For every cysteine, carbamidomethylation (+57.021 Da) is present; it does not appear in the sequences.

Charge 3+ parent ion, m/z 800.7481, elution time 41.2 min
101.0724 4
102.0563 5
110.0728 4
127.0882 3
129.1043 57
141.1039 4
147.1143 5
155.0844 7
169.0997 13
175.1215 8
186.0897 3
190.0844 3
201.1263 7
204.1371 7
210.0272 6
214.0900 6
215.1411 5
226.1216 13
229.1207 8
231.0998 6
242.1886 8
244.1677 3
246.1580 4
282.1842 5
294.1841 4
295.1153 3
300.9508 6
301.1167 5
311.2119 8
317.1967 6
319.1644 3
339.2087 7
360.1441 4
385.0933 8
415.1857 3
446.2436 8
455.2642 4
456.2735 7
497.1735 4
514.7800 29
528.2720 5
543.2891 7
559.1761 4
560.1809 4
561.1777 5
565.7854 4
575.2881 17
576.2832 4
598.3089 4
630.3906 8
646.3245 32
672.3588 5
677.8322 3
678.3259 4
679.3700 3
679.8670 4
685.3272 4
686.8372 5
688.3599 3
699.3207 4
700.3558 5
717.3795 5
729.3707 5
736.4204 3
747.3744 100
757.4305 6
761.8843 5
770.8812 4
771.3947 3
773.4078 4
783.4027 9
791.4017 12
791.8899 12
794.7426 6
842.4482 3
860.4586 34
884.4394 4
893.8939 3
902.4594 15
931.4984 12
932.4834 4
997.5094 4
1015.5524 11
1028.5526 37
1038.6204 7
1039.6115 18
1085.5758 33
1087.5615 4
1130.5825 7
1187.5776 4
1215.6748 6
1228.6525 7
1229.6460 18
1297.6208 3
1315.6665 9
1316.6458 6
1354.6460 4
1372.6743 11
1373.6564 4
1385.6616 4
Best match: LKATEETEIN(deam)GQGPAITAEEAAR (99%)
Modifications: deamidation on N10
Calculated monoisotopic mass: 2399.1816 Da
Mass error: +17.0 ppm
Backbone bonds with an ion: 18 of 22
Fragment ions: {"101.07": "immonium Q", "102.06": "immonium E", "127.09": "internal-GP-CO", "141.10": "internal-PA-CO", "155.08": "internal-GP", "169.10": "internal-PA", "175.12": "y1", "186.09": "internal-GQ", "201.13": "internal-IN(deam)-CO", "215.14": "internal-IT", "226.12": "internal-GPA", "229.12": "internal-IN(deam)", "231.10": "internal-TE", "242.19": "b2", "246.16": "y2", "282.18": "internal-PAI", "301.12": "internal-N(deam)GQ", "317.20": "y3", "339.21": "internal-GPAI", "360.14": "internal-TEE", "415.19": "internal-EIN(deam)G", "446.24": "y4", "514.78": "y10²⁺", "543.29": "y11²⁺", "565.79": "b10²⁺", "575.29": "y5", "598.31": "y12-H2O²⁺", "646.32": "y6", "672.36": "b6", "677.83": "b13-H2O²⁺", "678.33": "b13-NH3²⁺", "686.84": "b13²⁺", "729.37": "y7-H2O", "747.37": "y7", "761.88": "b15-H2O²⁺", "770.88": "b15²⁺", "773.41": "b7", "794.74": "precursor-H2O³⁺", "842.45": "y8-H2O", "860.46": "y8", "884.44": "b8-H2O", "902.46": "b8", "931.50": "y9", "997.51": "b9-H2O", "1015.55": "b9", "1028.55": "y10", "1085.58": "y11", "1130.58": "b10", "1187.58": "b11", "1297.62": "b12-H2O", "1315.67": "b12", "1354.65": "b13-H2O", "1372.67": "b13", "1385.66": "y14"}

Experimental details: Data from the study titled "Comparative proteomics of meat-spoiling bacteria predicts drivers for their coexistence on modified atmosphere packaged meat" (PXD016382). Sample details: material: bacterial cells; medium: meat simulation medium; time: exponential growth phase. Proteolytic enzyme: trypsin. Fragmentation: HCD; instrument: Q Exactive HF-X.